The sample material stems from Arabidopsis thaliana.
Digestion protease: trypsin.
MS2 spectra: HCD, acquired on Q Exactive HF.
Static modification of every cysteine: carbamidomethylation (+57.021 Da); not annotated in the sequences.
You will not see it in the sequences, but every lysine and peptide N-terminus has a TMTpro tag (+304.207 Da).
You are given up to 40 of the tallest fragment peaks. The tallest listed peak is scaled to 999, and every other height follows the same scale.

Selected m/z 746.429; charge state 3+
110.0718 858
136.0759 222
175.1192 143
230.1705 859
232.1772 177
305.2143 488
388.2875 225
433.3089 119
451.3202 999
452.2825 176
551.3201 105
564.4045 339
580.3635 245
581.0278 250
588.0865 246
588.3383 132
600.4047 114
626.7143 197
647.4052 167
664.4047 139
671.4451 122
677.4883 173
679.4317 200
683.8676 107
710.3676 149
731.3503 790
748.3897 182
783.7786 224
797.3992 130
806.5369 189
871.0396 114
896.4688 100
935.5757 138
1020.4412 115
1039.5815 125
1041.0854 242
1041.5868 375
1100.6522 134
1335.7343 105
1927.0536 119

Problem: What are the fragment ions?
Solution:
451.3202,y1 +K
580.3635,y2 +E
679.4317,y3 +V
452.2825,b1 +F
710.3676,b3 +EE
797.3992,b4 +S
896.4688,b5 +V
433.3089,y1-H2O
305.2143,intact tag

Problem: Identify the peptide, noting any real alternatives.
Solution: FEESVTEKVEK, probability 0.90

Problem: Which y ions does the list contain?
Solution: y1, y2 and y3.

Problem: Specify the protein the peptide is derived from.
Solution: Argininosuccinate lyase, chloroplastic (At5g10920, Q9LEU8), residues 65 to 75 (other genes whose proteins hold it: 2).